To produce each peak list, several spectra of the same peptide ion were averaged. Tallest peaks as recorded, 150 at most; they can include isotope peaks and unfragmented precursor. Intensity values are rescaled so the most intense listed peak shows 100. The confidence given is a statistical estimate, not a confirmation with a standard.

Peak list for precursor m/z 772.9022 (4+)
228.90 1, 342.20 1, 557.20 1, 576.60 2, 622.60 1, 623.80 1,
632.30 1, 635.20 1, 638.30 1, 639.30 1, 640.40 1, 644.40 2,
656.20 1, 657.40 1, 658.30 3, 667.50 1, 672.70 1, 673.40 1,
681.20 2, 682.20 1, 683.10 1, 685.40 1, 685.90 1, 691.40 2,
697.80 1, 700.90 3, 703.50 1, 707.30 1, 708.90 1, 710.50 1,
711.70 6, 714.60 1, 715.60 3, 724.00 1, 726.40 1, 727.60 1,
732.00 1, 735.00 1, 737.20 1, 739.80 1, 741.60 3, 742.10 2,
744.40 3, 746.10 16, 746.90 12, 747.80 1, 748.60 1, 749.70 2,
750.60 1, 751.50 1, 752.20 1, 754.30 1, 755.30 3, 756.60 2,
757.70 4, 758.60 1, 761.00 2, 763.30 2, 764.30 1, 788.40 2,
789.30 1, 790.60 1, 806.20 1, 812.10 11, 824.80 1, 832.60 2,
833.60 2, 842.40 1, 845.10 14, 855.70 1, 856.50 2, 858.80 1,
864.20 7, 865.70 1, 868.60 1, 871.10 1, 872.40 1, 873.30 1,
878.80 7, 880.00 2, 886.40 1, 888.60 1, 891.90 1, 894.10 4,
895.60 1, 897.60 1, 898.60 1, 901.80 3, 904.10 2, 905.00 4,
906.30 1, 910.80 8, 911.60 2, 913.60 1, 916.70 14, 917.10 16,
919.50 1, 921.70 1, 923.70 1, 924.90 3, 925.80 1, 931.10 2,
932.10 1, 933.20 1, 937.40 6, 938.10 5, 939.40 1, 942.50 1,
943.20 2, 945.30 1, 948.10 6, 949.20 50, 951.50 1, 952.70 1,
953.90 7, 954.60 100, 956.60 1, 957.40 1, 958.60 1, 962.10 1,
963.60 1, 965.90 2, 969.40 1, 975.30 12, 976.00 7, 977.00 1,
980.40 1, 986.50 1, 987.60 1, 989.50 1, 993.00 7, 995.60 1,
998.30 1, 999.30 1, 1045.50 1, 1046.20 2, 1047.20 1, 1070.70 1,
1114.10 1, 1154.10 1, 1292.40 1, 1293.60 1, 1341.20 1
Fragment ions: 901.80 is y15++ | 965.90 is y16++ +E | 1046.20 is y17++ +C[Carbamidomethyl] | 812.10 is y20+++ +ADR | 916.70 is y23+++ +NTV | 954.60 is y24+++ +L | 700.90 is b12++ | 757.70 is b13++ +L | 845.10 is y14++ or y21+++
Sequence: DILNTVADRC[Carbamidomethyl]EILFEDLLLNETPEKK - highly likely, 90%
Theoretical neutral mass: 3087.5798 Da; Matched intensity: 32%; Cleavages seen: 8 of 25; Residues the ladder does not order: D1-I2, N4-V6, A7-R9, F14-K26

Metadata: Derived from Rattus norvegicus. Fragmentation | CID. MS2 resolution: low (0.5 m/z tolerance).